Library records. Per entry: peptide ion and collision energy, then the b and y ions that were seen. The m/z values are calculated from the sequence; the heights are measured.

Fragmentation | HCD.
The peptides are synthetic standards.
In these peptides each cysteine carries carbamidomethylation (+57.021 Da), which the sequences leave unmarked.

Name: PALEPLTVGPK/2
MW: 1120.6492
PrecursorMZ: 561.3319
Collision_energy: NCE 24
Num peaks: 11
147.11 10 y1
169.10 69 b2
244.17 8 y2
282.18 29 b3
301.19 7 y3
356.22 5 y7(2+)
411.22 56 b4
711.44 100 y7
840.48 31 y8
953.57 64 y9
1024.60 24 y10

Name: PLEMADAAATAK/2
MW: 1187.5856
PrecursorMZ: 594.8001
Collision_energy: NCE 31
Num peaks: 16
147.11 43 y1
211.14 71 b2
218.15 12 y2
319.20 10 y3
340.19 54 b3
390.23 8 y4
461.27 9 y5
471.23 14 b4
532.31 24 y6
542.26 8 b5
647.34 27 y7
657.29 7 b6
718.37 42 y8
849.41 55 y9
978.46 100 y10
1091.54 35 y11

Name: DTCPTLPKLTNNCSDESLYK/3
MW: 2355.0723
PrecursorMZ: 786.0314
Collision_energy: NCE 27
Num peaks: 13
147.11 4 y1
217.08 3 b2
310.18 5 y2
377.11 8 b3
558.24 4 y9(2+)
639.33 5 y5
754.36 12 y6
834.90 35 y14(2+)
841.39 5 y7
891.44 6 y15(2+)
941.96 7 y16(2+)
990.49 100 y17(2+)
1001.42 4 y8